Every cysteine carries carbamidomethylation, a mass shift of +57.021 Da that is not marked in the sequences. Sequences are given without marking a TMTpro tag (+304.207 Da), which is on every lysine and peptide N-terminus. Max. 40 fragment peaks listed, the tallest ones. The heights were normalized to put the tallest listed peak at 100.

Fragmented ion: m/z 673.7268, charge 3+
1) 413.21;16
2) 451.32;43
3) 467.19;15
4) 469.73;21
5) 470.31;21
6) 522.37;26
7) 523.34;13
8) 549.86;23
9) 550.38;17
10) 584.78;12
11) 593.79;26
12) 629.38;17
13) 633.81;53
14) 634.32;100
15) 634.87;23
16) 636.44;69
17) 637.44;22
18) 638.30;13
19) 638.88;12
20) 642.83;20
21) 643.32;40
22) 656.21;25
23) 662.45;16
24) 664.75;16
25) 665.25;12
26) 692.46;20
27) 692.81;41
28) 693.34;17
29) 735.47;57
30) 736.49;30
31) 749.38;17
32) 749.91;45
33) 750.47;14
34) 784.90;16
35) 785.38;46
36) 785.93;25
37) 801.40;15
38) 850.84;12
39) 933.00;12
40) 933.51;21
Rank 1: LGNHVLCSVVNAK
How sure: firm
Also possible: n/a
Modifications: only the fixed ones
Calculated monoisotopic mass: 2018.1592 Da
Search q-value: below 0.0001
Taxon: Streptomyces formicae
Neutral mass: 2018.159 Da
Order not shown by the fragments: G2-V5
Assigned peaks: 413.21 [b5++], 451.32 [y1+], 469.73 [b6++], 522.37 [y2+], 549.86 [b7++], 593.79 [b8++], 633.81 [b9-H2O++], 636.44 [y3+], 637.44 [y3+ M+1], 643.32 [b9++], 692.81 [b10++], 735.47 [y4+], 736.49 [y4+ M+1], 749.38 [b11++], 785.38 [b12++], 801.40 [y12++]

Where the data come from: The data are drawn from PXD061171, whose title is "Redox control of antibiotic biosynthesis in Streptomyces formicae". The sample was prepared from Streptomyces formicae. Sample conditions: material: whole-cell biomass; medium: SFM agar; time: 5 days growth. The proteins were cleaved with trypsin. Instrument: Orbitrap Eclipse, CID. Fragment tolerance: 0.5 m/z.